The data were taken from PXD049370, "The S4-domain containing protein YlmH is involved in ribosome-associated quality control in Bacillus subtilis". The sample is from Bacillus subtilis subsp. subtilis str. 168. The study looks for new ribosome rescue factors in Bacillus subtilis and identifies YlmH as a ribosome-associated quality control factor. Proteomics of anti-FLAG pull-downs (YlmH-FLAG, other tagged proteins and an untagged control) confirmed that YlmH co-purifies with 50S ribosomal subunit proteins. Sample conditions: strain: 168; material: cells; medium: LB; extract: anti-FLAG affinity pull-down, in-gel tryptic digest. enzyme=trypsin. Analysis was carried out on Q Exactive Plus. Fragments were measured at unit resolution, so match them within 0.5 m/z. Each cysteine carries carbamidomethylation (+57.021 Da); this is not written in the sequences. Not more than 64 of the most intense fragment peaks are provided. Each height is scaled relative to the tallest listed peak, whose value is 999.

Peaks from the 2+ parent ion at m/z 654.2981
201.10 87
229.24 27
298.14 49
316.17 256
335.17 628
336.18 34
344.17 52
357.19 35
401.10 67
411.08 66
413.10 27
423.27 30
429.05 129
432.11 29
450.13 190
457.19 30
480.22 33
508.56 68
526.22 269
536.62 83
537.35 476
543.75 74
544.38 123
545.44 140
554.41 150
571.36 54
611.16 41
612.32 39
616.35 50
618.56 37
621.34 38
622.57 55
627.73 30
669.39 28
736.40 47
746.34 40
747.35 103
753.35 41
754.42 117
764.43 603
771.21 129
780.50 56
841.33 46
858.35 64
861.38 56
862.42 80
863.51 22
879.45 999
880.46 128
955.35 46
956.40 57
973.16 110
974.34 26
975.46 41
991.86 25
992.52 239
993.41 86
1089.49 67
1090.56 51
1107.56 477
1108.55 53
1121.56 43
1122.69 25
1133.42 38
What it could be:
- SLDLDLNSDCR [almost certain, 99%]
Modifications: only the fixed ones; Theoretical neutral mass: 1306.5823 Da; Error: -0.5 ppm; Intensity explained: 81%; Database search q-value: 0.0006; Species: Bacillus subtilis; Specificity: one end was not made by the enzyme; Residues the ladder does not order: S1-L2, L6-N7
Fragment annotation:
879.45 y7
335.17 y2
764.43 y6
1107.56 y9
537.35 y4
526.22 b5-H2O
316.17 b3
992.52 y8
450.13 y3
554.41 y9 2+
545.44 y9-H2O 2+
771.21 b7
429.05 b4
880.46 y7 iso1
544.38 b5
754.42 b7-NH3
747.35 y6-NH3
201.10 b2
993.41 y8 iso1
862.42 y7-NH3
1089.49 y9-H2O
858.35 b8
956.40 b9-NH3
861.38 y7-H2O
1108.55 y9 iso1
298.14 b3-H2O
955.35 b9-H2O
841.33 b8-NH3
753.35 b7-H2O
975.46 y8-NH3
746.34 y6-H2O
1133.42 b10
432.11 y3-H2O
863.51 y7-NH3 iso1